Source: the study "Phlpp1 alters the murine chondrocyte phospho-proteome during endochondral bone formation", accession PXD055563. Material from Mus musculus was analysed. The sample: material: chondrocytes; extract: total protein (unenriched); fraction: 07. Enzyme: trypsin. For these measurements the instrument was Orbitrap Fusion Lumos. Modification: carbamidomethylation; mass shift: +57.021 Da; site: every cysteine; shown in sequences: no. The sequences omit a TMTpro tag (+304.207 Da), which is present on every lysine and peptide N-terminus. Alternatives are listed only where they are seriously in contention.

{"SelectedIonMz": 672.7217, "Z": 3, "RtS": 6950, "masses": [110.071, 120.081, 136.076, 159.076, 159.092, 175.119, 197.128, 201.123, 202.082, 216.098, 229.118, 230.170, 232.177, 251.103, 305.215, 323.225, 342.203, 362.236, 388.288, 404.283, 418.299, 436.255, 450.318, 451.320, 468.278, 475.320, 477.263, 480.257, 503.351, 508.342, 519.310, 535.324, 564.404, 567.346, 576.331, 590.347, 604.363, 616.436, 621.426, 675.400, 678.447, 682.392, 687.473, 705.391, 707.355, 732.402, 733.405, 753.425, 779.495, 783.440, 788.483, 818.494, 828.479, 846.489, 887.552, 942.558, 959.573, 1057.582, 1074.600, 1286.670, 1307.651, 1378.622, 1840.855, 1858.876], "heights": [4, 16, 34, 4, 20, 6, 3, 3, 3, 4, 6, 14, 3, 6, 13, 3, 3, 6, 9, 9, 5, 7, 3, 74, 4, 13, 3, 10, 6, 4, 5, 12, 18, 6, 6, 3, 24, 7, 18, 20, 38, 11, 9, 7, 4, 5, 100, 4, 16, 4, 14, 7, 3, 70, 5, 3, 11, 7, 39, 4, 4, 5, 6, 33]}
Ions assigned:
* 451.320 = y1+
* 564.404 = y2+
* 621.426 = y3+
* 678.447 = y4+
* 779.495 = y5+
* 942.558 = y6+
* 1057.582 = y7+
* 362.236 = b1+
* 475.320 = b2+
* 604.363 = b3+
* 733.405 = b4+
* 846.489 = b5+
* 959.573 = b6+
* 1074.600 = b7+
* 828.479 = b5-H2O+
* 818.494 = a5+
* 159.076 = internal TG
* 201.123 = internal ID-CO
* 216.098 = internal TGG
* 229.118 = internal ID
* 342.203 = internal LID
* 136.076 = immonium Y
* 305.215 = whole tag
Putative peptide: GLEELIDYTGGLK
Assignment confidence: confident
Modified residues: only the fixed ones
Calculated monoisotopic mass: 2015.1436 Da
Cleavages seen: 12 of 12
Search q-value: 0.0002
Observed mass: 2015.143 Da